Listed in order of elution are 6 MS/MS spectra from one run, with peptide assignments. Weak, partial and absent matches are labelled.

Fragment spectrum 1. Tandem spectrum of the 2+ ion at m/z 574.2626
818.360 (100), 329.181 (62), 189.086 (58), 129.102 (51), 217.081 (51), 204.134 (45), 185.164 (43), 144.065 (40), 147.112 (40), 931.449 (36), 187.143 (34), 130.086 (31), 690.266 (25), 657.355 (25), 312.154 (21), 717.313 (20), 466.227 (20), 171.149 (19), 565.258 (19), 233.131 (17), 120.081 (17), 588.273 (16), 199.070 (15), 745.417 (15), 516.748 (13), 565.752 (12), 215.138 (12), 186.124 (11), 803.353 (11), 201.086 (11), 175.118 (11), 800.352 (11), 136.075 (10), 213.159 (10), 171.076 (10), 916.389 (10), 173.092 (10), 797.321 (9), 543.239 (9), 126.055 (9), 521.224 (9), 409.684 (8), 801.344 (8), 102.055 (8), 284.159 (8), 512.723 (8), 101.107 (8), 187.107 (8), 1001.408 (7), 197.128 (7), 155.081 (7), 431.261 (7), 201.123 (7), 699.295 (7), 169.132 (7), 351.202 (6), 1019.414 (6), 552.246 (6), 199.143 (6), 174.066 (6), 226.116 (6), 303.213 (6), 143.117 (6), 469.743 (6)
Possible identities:
1) DTITEQSFGK + a sodium ion in place of a proton (+21.982 Da) (site open), probability 0.90
Source protein: Sex hormone-binding globulin (shbg, A0A1S3N6W1)
Assignments: {"immonium K": 101.107, "immonium F": 120.081, "y1-H2O": 129.102, "y1-NH3": 130.086, "y1": 147.112, "y2-H2O": 186.124, "y2-NH3": 187.107, "int. TI-CO": 187.143, "a2": 189.086, "int. TI-H2O": 197.128, "b2-H2O": 199.070, "y2": 204.134, "int. TI": 215.138, "b2": 217.081, "b3-H2O": 312.154, "y3": 351.202, "y7(2+)": 409.684, "y8(2+)": 466.227, "y9(2+)": 516.748, "prec-H2O(2+)": 565.258, "prec-NH3(2+)": 565.752, "y6-H2O": 699.295, "y6": 717.313, "b7": 797.321, "y7-H2O": 800.352, "y7-NH3": 801.344, "y7": 818.360, "y8": 931.449, "b9": 1001.408}

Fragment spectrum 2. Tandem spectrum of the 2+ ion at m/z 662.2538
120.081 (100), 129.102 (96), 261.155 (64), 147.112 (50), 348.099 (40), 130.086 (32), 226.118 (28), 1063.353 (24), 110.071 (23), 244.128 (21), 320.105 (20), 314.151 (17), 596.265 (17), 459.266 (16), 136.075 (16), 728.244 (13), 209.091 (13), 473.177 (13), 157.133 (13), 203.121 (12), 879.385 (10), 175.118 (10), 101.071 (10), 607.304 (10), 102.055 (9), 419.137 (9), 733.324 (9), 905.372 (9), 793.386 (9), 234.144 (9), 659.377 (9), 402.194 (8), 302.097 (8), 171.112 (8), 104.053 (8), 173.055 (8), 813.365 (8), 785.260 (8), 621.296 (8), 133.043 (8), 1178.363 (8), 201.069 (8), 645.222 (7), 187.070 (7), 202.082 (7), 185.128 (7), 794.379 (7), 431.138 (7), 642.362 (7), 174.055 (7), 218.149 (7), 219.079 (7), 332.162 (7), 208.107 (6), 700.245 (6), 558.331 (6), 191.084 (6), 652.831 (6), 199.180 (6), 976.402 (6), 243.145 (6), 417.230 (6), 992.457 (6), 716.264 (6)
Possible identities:
1) C[Pyro-carbamidomethyl]GFAGDHGYDNK, probability 0.70
Assignments: {"immonium H": 110.071, "immonium F": 120.081, "y1-H2O": 129.102, "y1-NH3": 130.086, "immonium Y": 136.075, "y1": 147.112, "int. GD": 173.055, "y2-H2O": 243.145, "y2-NH3": 244.128, "y2": 261.155, "a3": 320.105, "b3": 348.099, "b4": 419.137, "int. DHGY": 473.177, "y5": 596.265, "a7": 700.245, "b7": 728.244, "y6": 733.324, "b8": 785.260, "y8": 905.372, "y9": 976.402, "b10": 1063.353}

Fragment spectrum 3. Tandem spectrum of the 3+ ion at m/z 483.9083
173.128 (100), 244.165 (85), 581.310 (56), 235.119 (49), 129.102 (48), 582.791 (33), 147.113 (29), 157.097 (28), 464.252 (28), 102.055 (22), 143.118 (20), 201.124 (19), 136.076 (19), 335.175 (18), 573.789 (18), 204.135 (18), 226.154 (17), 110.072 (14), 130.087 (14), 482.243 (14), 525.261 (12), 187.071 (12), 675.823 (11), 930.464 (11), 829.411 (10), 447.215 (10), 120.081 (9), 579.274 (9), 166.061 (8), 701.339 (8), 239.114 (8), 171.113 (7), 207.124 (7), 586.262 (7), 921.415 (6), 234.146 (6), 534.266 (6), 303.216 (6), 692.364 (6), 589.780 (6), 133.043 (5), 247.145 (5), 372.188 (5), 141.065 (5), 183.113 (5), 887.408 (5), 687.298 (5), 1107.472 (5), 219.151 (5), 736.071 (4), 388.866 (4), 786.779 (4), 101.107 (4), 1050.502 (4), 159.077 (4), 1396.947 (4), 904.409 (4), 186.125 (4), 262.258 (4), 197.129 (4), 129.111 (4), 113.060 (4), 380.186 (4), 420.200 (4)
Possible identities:
1) VGEPHTHLDGYPK, probability 0.99
Elemental formula: C65H96N18O20; Monoisotopic mass: 1448.7048 Da; Explained intensity: 58%; Source protein: Hemopexin (hpxa, A0A1S3PQV6); Order not fixed by the main ion series: G10-Y11
Assignments: {"immonium K": 101.107, "immonium E": 102.055, "immonium H": 110.072, "a2": 129.102, "y1-NH3": 130.087, "immonium Y": 136.076, "y1": 147.113, "b2": 157.097, "int. GE-CO": 159.077, "int. GE": 187.071, "int. PH-CO": 207.124, "y2-H2O": 226.154, "int. PH": 235.119, "int. HT": 239.114, "y2": 244.165, "y10(3+)": 388.866, "y4-NH3": 447.215, "y4": 464.252, "y9-H2O(2+)": 525.261, "y9(2+)": 534.266, "y10-H2O(2+)": 573.789, "y5": 579.274, "y10(2+)": 582.791, "y12(2+)": 675.823, "y6": 692.364, "int. PHTHLD": 701.339, "y7": 829.411, "y8": 930.464, "y9-NH3": 1050.502}

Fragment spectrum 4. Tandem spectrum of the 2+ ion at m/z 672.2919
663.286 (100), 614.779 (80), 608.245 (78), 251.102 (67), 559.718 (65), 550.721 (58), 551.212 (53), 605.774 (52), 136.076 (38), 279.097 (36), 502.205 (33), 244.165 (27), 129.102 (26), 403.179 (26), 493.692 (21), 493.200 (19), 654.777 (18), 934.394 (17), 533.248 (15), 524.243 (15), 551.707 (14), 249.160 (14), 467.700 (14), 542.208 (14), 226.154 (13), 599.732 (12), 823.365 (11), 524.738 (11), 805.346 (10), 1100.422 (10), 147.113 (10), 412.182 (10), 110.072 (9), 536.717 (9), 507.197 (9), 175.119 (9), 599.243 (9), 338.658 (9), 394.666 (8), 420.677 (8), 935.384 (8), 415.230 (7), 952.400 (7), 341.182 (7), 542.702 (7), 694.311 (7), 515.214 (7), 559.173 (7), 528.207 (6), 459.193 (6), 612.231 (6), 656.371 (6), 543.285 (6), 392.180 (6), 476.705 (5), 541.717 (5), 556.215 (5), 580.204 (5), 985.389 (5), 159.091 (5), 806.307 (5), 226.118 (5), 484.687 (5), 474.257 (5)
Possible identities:
1) DYIEELQGNPK, carrying a calcium ion in place of two protons (+37.947 Da) at an undetermined site, probability 0.90
Assignments: {"y1-H2O": 129.102, "immonium Y": 136.076, "y1": 147.113, "y2-H2O": 226.154, "y2": 244.165, "a2": 251.102, "b2": 279.097, "y3-NH3": 341.182, "b3": 392.180, "y7-H2O(2+)": 403.179, "y7(2+)": 412.182, "y4": 415.230, "y8-H2O(2+)": 467.700, "y8(2+)": 476.705, "y9-H2O(2+)": 524.243, "y9-NH3(2+)": 524.738, "y9(2+)": 533.248, "y5": 543.285, "y10-H2O(2+)": 605.774, "y10(2+)": 614.779, "y6": 656.371, "prec-H2O(2+)": 663.286, "y7-H2O": 805.346, "y7": 823.365, "y8-H2O": 934.394, "y8-NH3": 935.384, "y8": 952.400, "b9": 1100.422}

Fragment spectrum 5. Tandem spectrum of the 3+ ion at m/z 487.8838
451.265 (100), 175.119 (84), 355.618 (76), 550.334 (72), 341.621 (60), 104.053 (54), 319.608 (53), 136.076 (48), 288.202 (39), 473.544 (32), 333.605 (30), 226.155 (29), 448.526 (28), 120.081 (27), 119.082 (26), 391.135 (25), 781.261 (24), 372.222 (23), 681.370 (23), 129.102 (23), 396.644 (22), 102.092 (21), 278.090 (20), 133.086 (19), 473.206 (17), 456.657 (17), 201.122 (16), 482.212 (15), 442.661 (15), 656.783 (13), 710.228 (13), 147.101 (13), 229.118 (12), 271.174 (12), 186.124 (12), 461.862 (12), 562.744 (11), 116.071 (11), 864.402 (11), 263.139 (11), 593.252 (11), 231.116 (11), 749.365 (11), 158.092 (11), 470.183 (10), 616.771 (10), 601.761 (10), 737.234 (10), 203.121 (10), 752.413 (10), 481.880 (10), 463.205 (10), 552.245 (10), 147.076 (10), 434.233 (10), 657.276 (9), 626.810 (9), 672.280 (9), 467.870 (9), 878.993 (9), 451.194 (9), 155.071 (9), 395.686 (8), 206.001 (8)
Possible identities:
1) TQESPEAMVYLR and a calcium ion in place of two protons (+37.947 Da), position not fixed by the fragments, probability 0.90
Assignments: {"immonium M": 104.053, "immonium Y": 136.076, "y1-NH3": 158.092, "y1": 175.119, "int. MV-CO": 203.121, "int. MV": 231.116, "int. VY": 263.139, "y2-NH3": 271.174, "y2": 288.202, "y3-NH3": 434.233, "y7-H2O(2+)": 451.194, "y3": 451.265, "prec-H2O(3+)": 481.880, "prec-NH3(3+)": 482.212, "y4": 550.334, "y9(2+)": 552.245, "y10(2+)": 616.771, "y11-NH3(2+)": 672.280, "y5": 681.370, "b6": 710.228, "y6": 752.413, "b7": 781.261}

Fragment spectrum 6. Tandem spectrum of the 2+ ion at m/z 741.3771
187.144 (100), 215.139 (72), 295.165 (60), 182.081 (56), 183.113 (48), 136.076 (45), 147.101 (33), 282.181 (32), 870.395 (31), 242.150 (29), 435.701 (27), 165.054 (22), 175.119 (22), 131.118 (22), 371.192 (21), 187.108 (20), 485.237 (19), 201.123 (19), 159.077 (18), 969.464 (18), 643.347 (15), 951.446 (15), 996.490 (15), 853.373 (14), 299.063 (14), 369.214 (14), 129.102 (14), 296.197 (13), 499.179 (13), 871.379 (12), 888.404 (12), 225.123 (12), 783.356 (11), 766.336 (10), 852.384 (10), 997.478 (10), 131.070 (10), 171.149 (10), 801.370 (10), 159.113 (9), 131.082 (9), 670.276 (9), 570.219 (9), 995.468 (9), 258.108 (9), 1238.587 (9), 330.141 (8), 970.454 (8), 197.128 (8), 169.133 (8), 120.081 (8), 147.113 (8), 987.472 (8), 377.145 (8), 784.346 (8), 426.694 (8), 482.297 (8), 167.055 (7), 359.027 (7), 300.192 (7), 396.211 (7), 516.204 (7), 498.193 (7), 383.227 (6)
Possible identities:
1) ASGNGEATLSVVTLY, probability 0.99
Elemental formula: C64H104N16O24; Monoisotopic mass: 1480.7409 Da; Explained intensity: 36%; Order not fixed by the main ion series: A1-S2, G3-N4, G5-E6, A7-L9
Assignments: {"a2": 131.082, "immonium Y": 136.076, "b2": 159.077, "y1": 182.081, "int. GEA": 258.108, "int. LSV-H2O": 282.181, "y2": 295.165, "int. LSV": 300.192, "b4": 330.141, "y3": 396.211, "b6-H2O": 498.193, "b6-NH3": 499.179, "b6": 516.204, "b7-NH3": 570.219, "b8-H2O": 670.276, "b9-H2O": 783.356, "b9-NH3": 784.346, "b9": 801.370, "b10-H2O": 870.395, "b10-NH3": 871.379, "b10": 888.404, "b11-H2O": 969.464, "b11-NH3": 970.454, "b11": 987.472}

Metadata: Taxonomy: Salmo salar. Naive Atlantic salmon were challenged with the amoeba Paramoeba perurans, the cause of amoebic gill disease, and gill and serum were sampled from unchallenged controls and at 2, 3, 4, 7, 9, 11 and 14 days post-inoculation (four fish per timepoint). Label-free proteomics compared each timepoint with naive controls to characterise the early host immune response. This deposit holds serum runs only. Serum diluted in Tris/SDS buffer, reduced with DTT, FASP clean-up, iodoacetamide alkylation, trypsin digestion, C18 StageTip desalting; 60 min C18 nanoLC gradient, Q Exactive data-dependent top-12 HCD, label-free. Sample conditions: material: blood serum. Digested with trypsin. Instrument = Q Exactive; fragmentation = HCD.